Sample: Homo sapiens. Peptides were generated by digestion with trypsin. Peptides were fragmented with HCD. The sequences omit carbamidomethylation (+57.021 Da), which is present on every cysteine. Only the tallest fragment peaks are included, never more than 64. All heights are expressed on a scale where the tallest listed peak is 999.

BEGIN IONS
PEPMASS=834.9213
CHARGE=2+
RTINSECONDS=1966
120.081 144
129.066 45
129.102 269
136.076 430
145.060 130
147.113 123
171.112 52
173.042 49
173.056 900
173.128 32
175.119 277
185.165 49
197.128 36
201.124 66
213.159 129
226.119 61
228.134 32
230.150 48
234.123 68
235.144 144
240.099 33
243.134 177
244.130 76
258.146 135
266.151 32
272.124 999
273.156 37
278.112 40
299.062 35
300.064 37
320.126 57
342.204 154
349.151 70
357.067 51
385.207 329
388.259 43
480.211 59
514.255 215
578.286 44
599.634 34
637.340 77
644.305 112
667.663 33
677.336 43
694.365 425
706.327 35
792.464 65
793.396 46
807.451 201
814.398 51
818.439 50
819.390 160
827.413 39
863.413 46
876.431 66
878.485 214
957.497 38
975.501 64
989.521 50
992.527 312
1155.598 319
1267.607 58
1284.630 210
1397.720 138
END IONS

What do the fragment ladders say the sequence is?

The 2+ precursor ion, m/z 834.9213, has neutral mass 1667.828 Da.

For the y series, read from the C-terminus and start from water plus a proton (19.018):
y1 175.119: +156.101 = R
y 637.340: +462.221 = an unassigned stretch
y 694.365: +57.025 = G
y 807.451: +113.086 = L/I
y 878.485: +71.034 = A
y 992.527: +114.042 = N
y 1155.598: +163.071 = Y
y 1284.630: +129.032 = E
y 1397.720: +113.090 = L/I
From the last y ion to the intact peptide (MH+): 271.12 = a gap consistent with D + R

b series from the N-terminal end, starting value H+ (1.007):
b 173.056: +172.049 = a gap consistent with D + G
b 272.124: +99.068 = V
b 385.207: +113.083 = L/I
b 514.255: +129.048 = E

These steps get as far as [172.049 Da]VLEYNALG[462.221 Da]R, leaving the gaps open. Leu and Ile weigh the same, so both are written L.

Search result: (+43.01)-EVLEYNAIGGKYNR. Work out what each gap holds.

(+43.01)-E accounts for the 172.049 gap (calc. 172.048).
GKYN accounts for the 462.221 gap (calc. 462.223).
Peptide mass: 1667.827 Da (calculated).

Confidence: confident, 99%
Peak identities:
* 136.076 = immonium Y
* 145.060 = a1
* 171.112 = internal IG
* 173.056 = b1
* 175.119 = y1
* 185.165 = internal VL-CO
* 213.159 = internal VL
* 228.134 = internal IGG
* 243.134 = internal LE
* 244.130 = a2
* 272.124 = b2
* 278.112 = internal YN
* 342.204 = internal VLE
* 349.151 = internal YNA
* 385.207 = b3
* 514.255 = b4
* 637.340 = y5
* 677.336 = y6-NH3
* 694.365 = y6
* 807.451 = y7
* 878.485 = y8
* 975.501 = y9-NH3
* 992.527 = y9
* 1155.598 = y10
* 1267.607 = y11-NH3
* 1284.630 = y11
* 1397.720 = y12